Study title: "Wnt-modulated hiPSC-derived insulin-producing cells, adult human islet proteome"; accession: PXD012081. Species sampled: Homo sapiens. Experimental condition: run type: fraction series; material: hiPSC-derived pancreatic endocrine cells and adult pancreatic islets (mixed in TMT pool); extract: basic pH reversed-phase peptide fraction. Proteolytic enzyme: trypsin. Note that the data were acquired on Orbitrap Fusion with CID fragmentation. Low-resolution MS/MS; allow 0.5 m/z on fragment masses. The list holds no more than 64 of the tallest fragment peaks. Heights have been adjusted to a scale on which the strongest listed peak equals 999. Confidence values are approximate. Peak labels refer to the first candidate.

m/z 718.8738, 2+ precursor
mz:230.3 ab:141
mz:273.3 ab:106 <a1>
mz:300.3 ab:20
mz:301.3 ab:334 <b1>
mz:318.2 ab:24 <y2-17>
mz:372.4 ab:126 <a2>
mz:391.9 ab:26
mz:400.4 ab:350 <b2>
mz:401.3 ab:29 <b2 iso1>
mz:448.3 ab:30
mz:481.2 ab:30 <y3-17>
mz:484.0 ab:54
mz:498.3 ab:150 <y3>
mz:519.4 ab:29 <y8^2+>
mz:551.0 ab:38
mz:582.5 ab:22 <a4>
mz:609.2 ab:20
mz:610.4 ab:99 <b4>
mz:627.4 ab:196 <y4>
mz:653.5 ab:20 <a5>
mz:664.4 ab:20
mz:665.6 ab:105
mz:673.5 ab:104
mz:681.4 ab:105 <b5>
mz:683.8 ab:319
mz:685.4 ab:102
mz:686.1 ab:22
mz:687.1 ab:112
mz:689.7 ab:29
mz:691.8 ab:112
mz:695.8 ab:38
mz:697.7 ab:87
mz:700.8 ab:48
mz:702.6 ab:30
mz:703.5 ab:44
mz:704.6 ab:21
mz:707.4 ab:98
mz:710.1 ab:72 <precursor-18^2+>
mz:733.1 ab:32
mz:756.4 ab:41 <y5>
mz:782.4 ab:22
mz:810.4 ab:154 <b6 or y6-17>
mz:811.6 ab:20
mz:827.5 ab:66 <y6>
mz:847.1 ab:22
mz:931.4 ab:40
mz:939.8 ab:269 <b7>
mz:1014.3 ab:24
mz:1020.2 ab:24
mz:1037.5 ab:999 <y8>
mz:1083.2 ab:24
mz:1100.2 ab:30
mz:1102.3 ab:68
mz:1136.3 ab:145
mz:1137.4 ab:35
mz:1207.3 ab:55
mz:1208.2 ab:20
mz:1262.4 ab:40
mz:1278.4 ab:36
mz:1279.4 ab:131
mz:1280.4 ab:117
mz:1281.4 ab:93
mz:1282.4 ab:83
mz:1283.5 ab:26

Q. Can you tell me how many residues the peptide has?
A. Residue count: 10.

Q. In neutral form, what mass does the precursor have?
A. First m/z − 1.00728, then × 2: 1435.733 Da.

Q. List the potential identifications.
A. (tmt)-AVPLAEEYC(cam)R
Chance of being right: 99%
Lower-ranked matches: none in contention

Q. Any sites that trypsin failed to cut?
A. Zero missed sites.